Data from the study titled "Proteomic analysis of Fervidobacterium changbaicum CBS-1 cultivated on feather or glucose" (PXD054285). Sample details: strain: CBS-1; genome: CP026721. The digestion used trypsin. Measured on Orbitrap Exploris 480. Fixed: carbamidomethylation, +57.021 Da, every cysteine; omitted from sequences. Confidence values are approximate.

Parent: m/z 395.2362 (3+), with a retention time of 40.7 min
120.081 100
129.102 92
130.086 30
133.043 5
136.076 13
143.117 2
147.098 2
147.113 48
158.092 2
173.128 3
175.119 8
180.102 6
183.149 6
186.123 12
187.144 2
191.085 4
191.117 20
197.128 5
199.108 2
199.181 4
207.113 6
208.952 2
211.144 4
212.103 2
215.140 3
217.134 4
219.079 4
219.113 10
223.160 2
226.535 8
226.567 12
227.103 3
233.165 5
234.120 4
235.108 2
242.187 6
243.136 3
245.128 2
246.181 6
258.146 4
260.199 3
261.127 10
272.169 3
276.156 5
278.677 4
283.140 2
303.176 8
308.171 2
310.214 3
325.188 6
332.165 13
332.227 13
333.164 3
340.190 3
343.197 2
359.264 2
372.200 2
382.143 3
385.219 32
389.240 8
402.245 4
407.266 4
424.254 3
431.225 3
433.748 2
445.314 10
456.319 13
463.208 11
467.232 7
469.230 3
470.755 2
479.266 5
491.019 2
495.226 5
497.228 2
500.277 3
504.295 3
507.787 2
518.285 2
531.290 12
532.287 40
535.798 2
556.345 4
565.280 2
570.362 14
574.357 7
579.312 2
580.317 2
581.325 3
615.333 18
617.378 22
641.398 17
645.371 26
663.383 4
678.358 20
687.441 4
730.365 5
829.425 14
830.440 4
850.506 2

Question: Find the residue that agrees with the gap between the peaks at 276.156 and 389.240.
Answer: Gap 113.084: leucine or isoleucine (L/I), residue mass 113.084.

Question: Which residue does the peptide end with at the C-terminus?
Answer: Lysine (K).

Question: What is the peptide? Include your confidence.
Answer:
1) ILKVDPELEK (99%)

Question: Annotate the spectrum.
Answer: 129.102 -> y1-18; 130.086 -> y1-17; 147.113 -> y1; 199.181 -> a2; 258.146 -> y2-18; 276.156 -> y2; 308.171 -> y5^2+; 389.240 -> y3; 470.755 -> y8-17^2+; 479.266 -> y8^2+; 500.277 -> y4-18; 518.285 -> y4; 615.333 -> y5; 730.365 -> y6; 829.425 -> y7

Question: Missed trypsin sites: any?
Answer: Missed sites: 1, after K3.

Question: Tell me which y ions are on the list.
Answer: y1, y2, y3, y4, y5, y6, y7 and y8.

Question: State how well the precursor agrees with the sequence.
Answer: Error +0.7 ppm vs. calculated m/z 395.2359.

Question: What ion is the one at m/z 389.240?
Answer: It is y3 at m/z 389.240: the last 3 residues (LEK), charge 1+.